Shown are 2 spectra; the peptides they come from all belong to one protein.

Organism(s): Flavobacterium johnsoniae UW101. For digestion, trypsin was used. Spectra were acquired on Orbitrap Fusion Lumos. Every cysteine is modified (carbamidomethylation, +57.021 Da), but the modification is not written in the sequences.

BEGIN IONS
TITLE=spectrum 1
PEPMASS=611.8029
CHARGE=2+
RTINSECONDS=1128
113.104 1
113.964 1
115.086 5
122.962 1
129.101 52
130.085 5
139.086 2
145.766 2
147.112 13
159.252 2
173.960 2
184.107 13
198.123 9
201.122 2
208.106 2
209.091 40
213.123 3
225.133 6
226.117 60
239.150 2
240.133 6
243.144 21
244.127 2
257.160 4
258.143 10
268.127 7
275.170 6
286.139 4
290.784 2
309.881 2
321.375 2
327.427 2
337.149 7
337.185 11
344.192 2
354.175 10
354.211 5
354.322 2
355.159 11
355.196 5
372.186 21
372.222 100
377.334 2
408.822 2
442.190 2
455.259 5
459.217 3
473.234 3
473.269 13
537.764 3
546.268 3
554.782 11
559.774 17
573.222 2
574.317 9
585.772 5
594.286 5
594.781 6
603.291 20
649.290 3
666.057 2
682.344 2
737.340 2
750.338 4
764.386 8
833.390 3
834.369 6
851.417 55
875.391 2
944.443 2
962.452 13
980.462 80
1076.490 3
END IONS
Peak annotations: 147.112 y1+ +K, 275.170 y2+ +Q, 372.222 y3+ +P, 473.269 y4+ +T, 574.317 y5+ +T, 764.386 y6+ +W[Trp->Kynurenin], 851.417 y7+ +S, 980.462 y8+ +E, 554.782 y9++ +K, 243.144 b2+ +NK, 372.186 b3+ +E, 459.217 b4+ +S, 649.290 b5+ +W[Trp->Kynurenin], 750.338 b6+ +T, 1076.490 b9+ +TPQ, 129.101 y1-H2O+, 130.085 y1-NH3+, 257.160 y2-H2O+, 258.143 y2-NH3+, 354.211 y3-H2O+, 355.196 y3-NH3+, 455.259 y4-H2O+, 962.452 y8-H2O+, 546.268 y9-NH3++, 225.133 b2-H2O+, 226.117 b2-NH3+, 354.175 b3-H2O+, 355.159 b3-NH3+, 442.190 b4-NH3+, 344.192 a3+, 603.291 precursor-NH3++
Assignment: NKESW[Trp->Kynurenin]TTPQK - 0.90

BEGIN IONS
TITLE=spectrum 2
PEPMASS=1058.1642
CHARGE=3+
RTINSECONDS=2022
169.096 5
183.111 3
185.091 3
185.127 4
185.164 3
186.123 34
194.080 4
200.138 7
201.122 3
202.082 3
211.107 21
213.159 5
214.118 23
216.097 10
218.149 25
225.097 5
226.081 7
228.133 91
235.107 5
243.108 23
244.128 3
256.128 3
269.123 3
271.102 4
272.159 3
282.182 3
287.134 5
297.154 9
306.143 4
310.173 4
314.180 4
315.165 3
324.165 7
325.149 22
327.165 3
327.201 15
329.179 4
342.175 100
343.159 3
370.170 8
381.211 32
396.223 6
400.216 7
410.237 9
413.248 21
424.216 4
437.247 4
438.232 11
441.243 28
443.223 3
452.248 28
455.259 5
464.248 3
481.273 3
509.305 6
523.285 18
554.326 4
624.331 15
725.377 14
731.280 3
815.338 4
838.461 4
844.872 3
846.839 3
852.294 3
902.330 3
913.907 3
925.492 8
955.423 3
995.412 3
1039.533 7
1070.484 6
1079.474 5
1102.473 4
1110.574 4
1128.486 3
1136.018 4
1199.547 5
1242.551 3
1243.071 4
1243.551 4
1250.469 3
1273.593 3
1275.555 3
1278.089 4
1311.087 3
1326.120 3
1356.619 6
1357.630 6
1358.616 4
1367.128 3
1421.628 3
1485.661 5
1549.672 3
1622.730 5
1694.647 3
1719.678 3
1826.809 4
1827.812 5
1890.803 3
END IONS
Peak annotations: 218.149 y2+ +AK, 381.211 y3+ +Y, 452.248 y4+ +A, 523.285 y5+ +A, 624.331 y6+ +T, 725.377 y7+ +T, 838.461 y8+ +L, 925.492 y9+ +S, 1039.533 y10+ +N, 1110.574 y11+ +A, 1273.593 y12+ +M[Dioxidation], 1549.672 y14+ +EM[Oxidation], 228.133 b2+ +VQ, 342.175 b3+ +N, 441.243 b4+ +V, 554.326 b5+ +I, 201.122 y2-NH3+, 1622.730 y15-CH4SO+, 1357.630 y25-H2O++, 211.107 b2-NH3+, 324.165 b3-H2O+, 325.149 b3-NH3+, 424.216 b4-NH3+, 200.138 a2+, 314.180 a3+, 413.248 a4+, 185.127 int(IA), 185.164 int(VI-CO), 186.123 int(NV-CO), 202.082 int(NS), 213.159 int(VI), 214.118 int(NV), 216.097 int(SQ), 235.107 int(AY), 243.108 int(QN), 244.128 int(TAA), 269.123 int(ASQ-H2O), 272.159 int(IAS), 287.134 int(ASQ), 297.154 int(LNS-H2O), 306.143 int(AAY), 315.165 int(LNS), 327.201 int(NVI), 329.179 int(SQL), 400.216 int(IASQ), 443.223 int(SQLN), 455.259 int(QNVI)
Assignment: VQNVIASQLNSQGFHEM[Oxidation]M[Dioxidation]ANSLTTAAYAK - 0.90

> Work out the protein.
Phenylalanine--tRNA ligase beta subunit (pheT, A5FFM8).

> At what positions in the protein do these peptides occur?
VQNVIASQLNSQGFHEMMANSLTTAAYAK (508-536), NKESWTTPQK (614-623).

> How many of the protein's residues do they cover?
Residue count: 39 covered of 806 total (5%).